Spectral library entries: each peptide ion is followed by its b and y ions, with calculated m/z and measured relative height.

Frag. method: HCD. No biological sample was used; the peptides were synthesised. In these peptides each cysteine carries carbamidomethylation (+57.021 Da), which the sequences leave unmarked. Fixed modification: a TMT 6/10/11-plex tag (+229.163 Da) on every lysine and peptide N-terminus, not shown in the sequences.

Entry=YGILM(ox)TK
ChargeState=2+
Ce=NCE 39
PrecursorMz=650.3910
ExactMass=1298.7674
| mass/charge | norm. int. | Annotation |
| ----- | ----- | ----- |
| 563.339 | 100 | b3 |
| 376.276 | 96 | y1 |
| 450.255 | 82 | b2 |
| 393.234 | 61 | b1 |
| 676.423 | 58 | b4 |
| 477.323 | 49 | y2 |
| 624.359 | 9 | y3 |
| 737.443 | 8 | y4 |
| 907.548 | 6 | y6 |
| 823.459 | 3 | b5 |

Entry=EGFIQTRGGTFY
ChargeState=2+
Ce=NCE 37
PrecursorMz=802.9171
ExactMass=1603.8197
| mass/charge | norm. int. | Annotation |
| ----- | ----- | ----- |
| 563.303 | 100 | b3 |
| 676.387 | 82 | b4 |
| 804.445 | 63 | b5 |
| 1246.621 | 58 | y11 |
| 359.213 | 52 | b1 |
| 416.234 | 33 | b2 |
| 329.150 | 22 | y2 |
| 531.301 | 21 | b7++ |
| 905.493 | 21 | b6 |
| 929.448 | 19 | y8 |
| 1042.532 | 16 | y9 |
| 712.380 | 14 | b11++ |
| 801.389 | 13 | y7 |
| 638.846 | 12 | b10++ |
| 700.341 | 11 | y6 |
| 182.081 | 10 | y1 |
| 1189.600 | 8 | y10 |
| 588.322 | 4 | b9++ |
| 559.811 | 3 | b8++ |
| 1276.685 | 1 | b10 |

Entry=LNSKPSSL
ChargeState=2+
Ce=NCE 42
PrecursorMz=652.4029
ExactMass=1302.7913
| mass/charge | norm. int. | Annotation |
| ----- | ----- | ----- |
| 343.254 | 100 | b1 |
| 451.297 | 88 | b4++ |
| 457.297 | 81 | b2 |
| 544.329 | 69 | b3 |
| 543.340 | 46 | b6++ |
| 961.552 | 42 | y7 |
| 403.219 | 34 | y4 |
| 760.477 | 30 | y5 |
| 586.856 | 20 | b7++ |
| 847.509 | 20 | y6 |
| 219.134 | 8 | y2 |
| 306.166 | 7 | y3 |
| 132.102 | 6 | y1 |

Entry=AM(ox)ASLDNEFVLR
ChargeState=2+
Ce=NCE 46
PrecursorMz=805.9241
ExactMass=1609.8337
| mass/charge | norm. int. | Annotation |
| ----- | ----- | ----- |
| 175.119 | 100 | y1 |
| 777.425 | 67 | y6 |
| 301.207 | 55 | b1 |
| 534.340 | 36 | y4 |
| 288.203 | 19 | y2 |
| 1163.605 | 12 | y10 |
| 606.312 | 10 | b4 |
| 1005.536 | 10 | y8 |
| 387.271 | 9 | y3 |
| 834.423 | 8 | b6 |
| 448.243 | 7 | b2 |
| 1092.568 | 7 | y9 |
| 892.452 | 6 | y7 |
| 663.382 | 5 | y5 |
| 948.466 | 5 | b7 |
| 519.280 | 4 | b3 |
| 719.396 | 2 | b5 |
| 1077.508 | 2 | b8 |

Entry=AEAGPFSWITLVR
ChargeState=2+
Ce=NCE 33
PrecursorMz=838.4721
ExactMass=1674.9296
| mass/charge | norm. int. | Annotation |
| ----- | ----- | ----- |
| 430.250 | 100 | b2 |
| 175.119 | 90 | y1 |
| 301.207 | 66 | b1 |
| 501.287 | 58 | b3 |
| 558.308 | 47 | b4 |
| 889.462 | 35 | b7 |
| 1246.694 | 35 | y11 |
| 1175.657 | 30 | y10 |
| 802.430 | 25 | b6 |
| 1375.737 | 23 | y12 |
| 1118.636 | 21 | y9 |
| 1075.541 | 18 | b8 |
| 488.319 | 15 | y4 |
| 1188.625 | 15 | b9 |
| 274.187 | 10 | y2 |
| 874.515 | 10 | y7 |
| 1501.825 | 10 | b12 |
| 387.271 | 9 | y3 |
| 787.482 | 8 | y6 |
| 1289.673 | 8 | b10 |
| 601.403 | 7 | y5 |
| 1402.757 | 6 | b11 |
| 655.361 | 3 | b5 |
| 1021.583 | 2 | y8 |

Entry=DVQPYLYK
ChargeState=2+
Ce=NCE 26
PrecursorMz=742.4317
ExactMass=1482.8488
| mass/charge | norm. int. | Annotation |
| ----- | ----- | ----- |
| 572.324 | 100 | b3 |
| 912.539 | 99 | y5 |
| 444.266 | 30 | b2 |
| 345.197 | 26 | b1 |
| 1040.598 | 24 | y6 |
| 539.339 | 22 | y2 |
| 945.524 | 20 | b6 |
| 376.276 | 18 | y1 |
| 1139.666 | 17 | y7 |
| 1108.588 | 13 | b7 |
| 832.440 | 10 | b5 |
| 652.423 | 9 | y3 |
| 815.486 | 6 | y4 |
| 456.773 | 2 | y5++ |
| 669.377 | 2 | b4 |

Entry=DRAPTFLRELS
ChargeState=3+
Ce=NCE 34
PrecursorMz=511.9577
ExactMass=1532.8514
| mass/charge | norm. int. | Annotation |
| ----- | ----- | ----- |
| 251.153 | 100 | b2++ |
| 459.256 | 51 | b6++ |
| 764.430 | 42 | y6 |
| 515.798 | 41 | b7++ |
| 595.338 | 34 | y10++ |
| 106.050 | 31 | y1 |
| 617.362 | 31 | y5 |
| 962.531 | 28 | y8 |
| 286.671 | 25 | b3++ |
| 345.197 | 24 | b1 |
| 865.478 | 23 | y7 |
| 504.278 | 18 | y4 |
| 219.134 | 10 | y2 |
| 385.722 | 10 | b5++ |
| 1033.568 | 10 | y9 |
| 481.769 | 8 | y8++ |
| 501.298 | 6 | b2 |
| 335.198 | 4 | b4++ |
| 572.335 | 4 | b3 |
| 658.370 | 4 | b9++ |
| 382.719 | 1 | y6++ |
| 517.287 | 1 | y9++ |
| 593.848 | 1 | b8++ |

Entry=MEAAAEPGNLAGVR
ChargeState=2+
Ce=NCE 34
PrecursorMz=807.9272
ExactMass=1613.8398
| mass/charge | norm. int. | Annotation |
| ----- | ----- | ----- |
| 783.447 | 100 | y8 |
| 832.407 | 94 | b6 |
| 490.253 | 49 | b2 |
| 703.365 | 36 | b5 |
| 632.328 | 35 | b4 |
| 361.211 | 31 | b1 |
| 561.290 | 31 | b3 |
| 1125.601 | 30 | y12 |
| 175.119 | 27 | y1 |
| 1254.644 | 27 | y13 |
| 983.527 | 23 | y10 |
| 1054.564 | 23 | y11 |
| 912.490 | 14 | y9 |
| 1100.524 | 12 | b9 |
| 1440.735 | 8 | b13 |
| 402.246 | 6 | y4 |
| 331.209 | 5 | y3 |
| 515.330 | 4 | y5 |
| 986.481 | 4 | b8 |
| 1213.608 | 4 | b10 |
| 1284.646 | 4 | b11 |
| 1341.667 | 4 | b12 |
| 274.187 | 2 | y2 |
| 686.394 | 2 | y7 |
| 629.373 | 1 | y6 |
| 929.460 | 1 | b7 |

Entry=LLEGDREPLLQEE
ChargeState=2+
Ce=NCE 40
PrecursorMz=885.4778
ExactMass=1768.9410
| mass/charge | norm. int. | Annotation |
| ----- | ----- | ----- |
| 343.254 | 100 | b1 |
| 757.429 | 68 | b5 |
| 1013.526 | 63 | y8 |
| 456.338 | 52 | b2 |
| 585.381 | 52 | b3 |
| 1185.575 | 39 | y10 |
| 626.859 | 33 | b9++ |
| 457.269 | 29 | b6++ |
| 1427.701 | 26 | y12 |
| 148.060 | 24 | y1 |
| 747.430 | 21 | b11++ |
| 683.401 | 20 | b10++ |
| 570.317 | 19 | b8++ |
| 728.383 | 18 | y6 |
| 521.790 | 17 | b7++ |
| 1314.617 | 17 | y11 |
| 642.402 | 15 | b4 |
| 405.162 | 9 | y3 |
| 811.951 | 9 | b12++ |
| 1252.710 | 9 | b9 |
| 913.530 | 8 | b6 |
| 1365.794 | 7 | b10 |
| 277.103 | 5 | y2 |
| 1042.573 | 5 | b7 |
| 1128.553 | 3 | y9 |
| 518.246 | 2 | y4 |

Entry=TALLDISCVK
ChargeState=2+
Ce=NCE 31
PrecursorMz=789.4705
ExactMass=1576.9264
| mass/charge | norm. int. | Annotation |
| ----- | ----- | ----- |
| 743.450 | 100 | b5 |
| 835.491 | 86 | y5 |
| 515.339 | 50 | b3 |
| 722.407 | 48 | y4 |
| 950.518 | 48 | y6 |
| 376.276 | 46 | y1 |
| 1063.602 | 40 | y7 |
| 628.423 | 36 | b4 |
| 402.255 | 35 | b2 |
| 331.218 | 29 | b1 |
| 856.534 | 26 | b6 |
| 1247.723 | 26 | y9 |
| 1176.686 | 25 | y8 |
| 635.375 | 18 | y3 |
| 1202.665 | 17 | b9 |
| 943.566 | 14 | b7 |
| 475.344 | 11 | y2 |
| 1103.597 | 10 | b8 |

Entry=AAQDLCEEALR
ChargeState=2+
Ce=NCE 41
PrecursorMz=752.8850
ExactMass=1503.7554
| mass/charge | norm. int. | Annotation |
| ----- | ----- | ----- |
| 615.330 | 100 | b4 |
| 175.119 | 77 | y1 |
| 890.440 | 58 | y7 |
| 301.207 | 41 | b1 |
| 728.414 | 38 | b5 |
| 359.240 | 33 | y3 |
| 372.244 | 26 | b2 |
| 488.283 | 24 | y4 |
| 500.303 | 17 | b3 |
| 888.445 | 17 | b6 |
| 1017.487 | 15 | b7 |
| 1146.530 | 15 | b8 |
| 1204.563 | 13 | y10 |
| 288.203 | 8 | y2 |
| 777.356 | 8 | y6 |
| 1005.467 | 8 | y8 |
| 1330.651 | 8 | b10 |
| 617.325 | 7 | y5 |
| 1133.526 | 6 | y9 |
| 1217.567 | 5 | b9 |

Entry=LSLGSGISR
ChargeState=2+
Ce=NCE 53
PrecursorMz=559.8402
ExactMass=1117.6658
| mass/charge | norm. int. | Annotation |
| ----- | ----- | ----- |
| 175.119 | 100 | y1 |
| 430.286 | 81 | b2 |
| 343.254 | 64 | b1 |
| 600.392 | 41 | b4 |
| 687.424 | 27 | b5 |
| 262.151 | 24 | y2 |
| 543.370 | 21 | b3 |
| 744.445 | 18 | b6 |
| 576.310 | 9 | y6 |
| 776.426 | 8 | y8 |
| 432.257 | 6 | y4 |
| 519.289 | 4 | y5 |
| 689.394 | 4 | y7 |

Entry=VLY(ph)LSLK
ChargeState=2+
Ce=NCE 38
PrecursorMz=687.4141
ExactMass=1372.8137
| mass/charge | norm. int. | Annotation |
| ----- | ----- | ----- |
| 329.239 | 100 | b1 |
| 376.276 | 76 | y1 |
| 442.323 | 45 | b2 |
| 1045.590 | 44 | y6 |
| 576.392 | 43 | y3 |
| 685.352 | 37 | b3 |
| 689.476 | 32 | y4 |
| 489.360 | 26 | y2 |
| 798.436 | 22 | b4 |
| 932.506 | 20 | y5 |
| 885.468 | 12 | b5 |
| 998.552 | 9 | b6 |
| 523.298 | 2 | y6++ |

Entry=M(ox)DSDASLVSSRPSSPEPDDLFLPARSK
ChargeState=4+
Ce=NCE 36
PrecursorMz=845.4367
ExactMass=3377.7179
| mass/charge | norm. int. | Annotation |
| ----- | ----- | ----- |
| 580.871 | 100 | y8++ |
| 638.385 | 45 | y9++ |
| 744.425 | 40 | y11++ |
| 993.031 | 40 | y16++ |
| 895.818 | 35 | y23+++ |
| 857.472 | 25 | y13++ |
| 963.172 | 20 | y25+++ |
| 1001.824 | 20 | b26+++ |
| 1110.002 | 20 | b19++ |
| 787.499 | 15 | y5 |
| 946.449 | 15 | b16++ |
| 1001.514 | 15 | y26+++ |
| 376.276 | 10 | y1 |
| 394.253 | 10 | y5++ |
| 463.308 | 10 | y2 |
| 697.843 | 10 | b11++ |
| 900.988 | 10 | y14++ |
| 934.161 | 10 | y24+++ |
| 965.445 | 10 | b7 |
| 450.795 | 5 | y6++ |
| 694.292 | 5 | b4 |
| 714.390 | 5 | y17+++ |
| 1064.513 | 5 | b8 |
| 1166.544 | 5 | b20++ |